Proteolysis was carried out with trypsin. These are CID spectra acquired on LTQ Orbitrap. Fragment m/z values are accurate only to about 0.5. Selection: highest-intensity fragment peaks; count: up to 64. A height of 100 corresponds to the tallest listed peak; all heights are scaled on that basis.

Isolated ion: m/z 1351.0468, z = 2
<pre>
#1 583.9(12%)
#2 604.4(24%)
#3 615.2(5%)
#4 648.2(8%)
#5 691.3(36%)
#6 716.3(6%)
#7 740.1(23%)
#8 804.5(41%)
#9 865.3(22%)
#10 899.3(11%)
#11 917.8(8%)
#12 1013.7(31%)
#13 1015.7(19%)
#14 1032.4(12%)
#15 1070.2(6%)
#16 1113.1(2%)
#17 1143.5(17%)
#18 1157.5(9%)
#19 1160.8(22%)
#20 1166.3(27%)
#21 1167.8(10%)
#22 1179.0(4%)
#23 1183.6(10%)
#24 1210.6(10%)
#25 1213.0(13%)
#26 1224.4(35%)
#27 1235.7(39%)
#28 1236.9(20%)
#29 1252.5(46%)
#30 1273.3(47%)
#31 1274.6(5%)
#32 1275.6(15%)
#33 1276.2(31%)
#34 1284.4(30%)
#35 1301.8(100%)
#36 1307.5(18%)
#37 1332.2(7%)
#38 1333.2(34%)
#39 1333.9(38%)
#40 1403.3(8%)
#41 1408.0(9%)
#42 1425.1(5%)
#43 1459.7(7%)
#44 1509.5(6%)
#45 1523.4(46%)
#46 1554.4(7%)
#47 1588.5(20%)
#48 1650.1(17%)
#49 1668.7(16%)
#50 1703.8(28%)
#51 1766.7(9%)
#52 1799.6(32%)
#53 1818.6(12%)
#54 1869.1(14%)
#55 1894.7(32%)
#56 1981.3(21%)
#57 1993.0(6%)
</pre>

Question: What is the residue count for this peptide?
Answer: Peptide length = 22 residues.

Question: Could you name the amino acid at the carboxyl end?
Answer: The residue is arginine (R).

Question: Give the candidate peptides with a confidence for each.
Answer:
* EEENVDS(+79.97)DDEGELQDLLSQDWR [almost certain, 99%]

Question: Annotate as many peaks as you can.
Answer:
y4	604.4
y5	691.3
b6	716.3
y6	804.5
b7-H2O	865.3
y7	917.8
y8	1032.4
b9	1113.1
y9-NH3	1143.5
y19^2	1157.5
y9	1160.8
y20-H2O^2	1213.0
b10-H2O	1224.4
p-H3PO4^2	1301.8
y12	1459.7
b13-H2O	1523.4
y13	1588.5
y14	1703.8
b15-H2O	1766.7
b16-H3PO4	1799.6
y15	1818.6
b17-H2O	1993.0

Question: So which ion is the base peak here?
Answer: Ion: p-H3PO4^2. m/z: 1301.8. Corresponds to the whole peptide after loss of phosphoric acid.

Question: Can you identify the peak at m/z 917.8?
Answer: m/z 917.8 is labelled y7, which refers to the last 7 residues (LLSQDWR), charge 1+.

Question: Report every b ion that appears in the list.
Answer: b6 and b9.